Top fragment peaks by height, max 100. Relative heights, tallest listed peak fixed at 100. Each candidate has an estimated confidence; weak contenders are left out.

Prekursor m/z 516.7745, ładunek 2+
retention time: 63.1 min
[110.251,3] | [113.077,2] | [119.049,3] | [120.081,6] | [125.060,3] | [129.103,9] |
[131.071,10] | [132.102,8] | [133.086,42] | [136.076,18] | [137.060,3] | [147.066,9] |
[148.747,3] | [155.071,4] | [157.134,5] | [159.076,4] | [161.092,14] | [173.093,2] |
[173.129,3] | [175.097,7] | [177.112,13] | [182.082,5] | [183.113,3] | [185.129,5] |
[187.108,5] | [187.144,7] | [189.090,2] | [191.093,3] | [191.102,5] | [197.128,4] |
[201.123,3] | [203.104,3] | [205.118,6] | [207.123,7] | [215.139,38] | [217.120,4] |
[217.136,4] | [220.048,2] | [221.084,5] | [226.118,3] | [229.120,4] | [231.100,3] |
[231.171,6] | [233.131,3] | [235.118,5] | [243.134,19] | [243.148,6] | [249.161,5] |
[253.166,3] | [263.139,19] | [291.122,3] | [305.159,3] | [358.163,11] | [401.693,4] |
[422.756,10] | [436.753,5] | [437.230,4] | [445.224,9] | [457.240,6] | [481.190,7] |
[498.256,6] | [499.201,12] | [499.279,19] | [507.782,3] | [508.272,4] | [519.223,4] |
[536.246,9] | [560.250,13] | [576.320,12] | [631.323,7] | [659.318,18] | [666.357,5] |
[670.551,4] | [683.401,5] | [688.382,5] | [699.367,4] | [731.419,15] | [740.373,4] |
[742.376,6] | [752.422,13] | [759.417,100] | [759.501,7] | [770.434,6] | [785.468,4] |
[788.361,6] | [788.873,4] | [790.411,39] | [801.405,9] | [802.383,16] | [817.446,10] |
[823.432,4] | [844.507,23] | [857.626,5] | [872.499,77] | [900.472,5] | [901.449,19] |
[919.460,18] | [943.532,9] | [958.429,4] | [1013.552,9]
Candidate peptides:
1) LEDVNKCVI (confidence 99%)
Modified residues: none
Calculated mass: 1031.5321 Da
Error: +2.2 ppm
Order not shown by the fragments: N5-K6
What each peak is: y7 (790.411); a2 (215.139); b2 (243.134); b8 (901.449); y8 (919.460); b7 (802.383); y5 (576.320); b3 (358.163); internal-VNKC (445.224); y1 (132.102); y2 (231.171); internal-DVNK (457.240); b6 (699.367); b7^2 (401.693)

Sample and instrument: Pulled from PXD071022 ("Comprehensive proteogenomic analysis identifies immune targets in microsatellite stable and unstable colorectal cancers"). Organism of origin: Homo sapiens. Digestion protocol: none (no protease). The mass spectrometer used for acquisition was Orbitrap Ascend.